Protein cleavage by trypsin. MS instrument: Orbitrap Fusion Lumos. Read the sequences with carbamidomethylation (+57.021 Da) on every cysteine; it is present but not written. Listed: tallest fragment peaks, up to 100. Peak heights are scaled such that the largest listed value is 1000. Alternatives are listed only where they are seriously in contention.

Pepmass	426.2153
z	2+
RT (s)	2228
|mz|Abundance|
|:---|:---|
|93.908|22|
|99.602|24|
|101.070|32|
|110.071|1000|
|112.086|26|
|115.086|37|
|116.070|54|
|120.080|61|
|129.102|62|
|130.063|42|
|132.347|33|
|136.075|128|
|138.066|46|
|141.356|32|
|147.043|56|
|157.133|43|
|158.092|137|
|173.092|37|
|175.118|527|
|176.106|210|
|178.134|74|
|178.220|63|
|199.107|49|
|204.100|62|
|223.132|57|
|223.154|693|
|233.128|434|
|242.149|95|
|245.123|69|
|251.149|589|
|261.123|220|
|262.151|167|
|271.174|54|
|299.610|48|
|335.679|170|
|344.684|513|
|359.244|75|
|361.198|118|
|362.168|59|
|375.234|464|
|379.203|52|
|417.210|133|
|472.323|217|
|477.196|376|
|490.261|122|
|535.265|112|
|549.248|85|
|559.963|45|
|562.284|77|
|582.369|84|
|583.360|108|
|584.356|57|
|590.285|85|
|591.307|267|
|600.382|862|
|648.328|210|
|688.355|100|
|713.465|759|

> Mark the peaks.
175.12 is y1 +R, 262.15 is y2 +S, 375.23 is y3 +L, 591.31 is y5 +ES, 688.36 is y6 +P, 344.68 is y6++, 261.12 is b2 +YP, 477.20 is b4 +ES, 590.29 is b5 +L, 158.09 is y1-NH3, 245.12 is y2-NH3, 335.68 is y6-H2O++, 233.13 is a2, 362.17 is a3, 562.28 is a5, 417.21 is precursor-H2O++, 112.09 is imm. R-NH3, 136.08 is imm. Y

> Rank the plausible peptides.
YPESLSR (confidence 0.98)

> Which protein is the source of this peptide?
AT-rich interactive domain-containing protein 5B (ARID5B, Q14865), residues 968 to 974.

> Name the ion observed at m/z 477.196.
The ion b4 accounts for m/z 477.196: the first 4 residues (YPES), charge 1+.

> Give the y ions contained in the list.
y1, y2, y3, y5 and y6.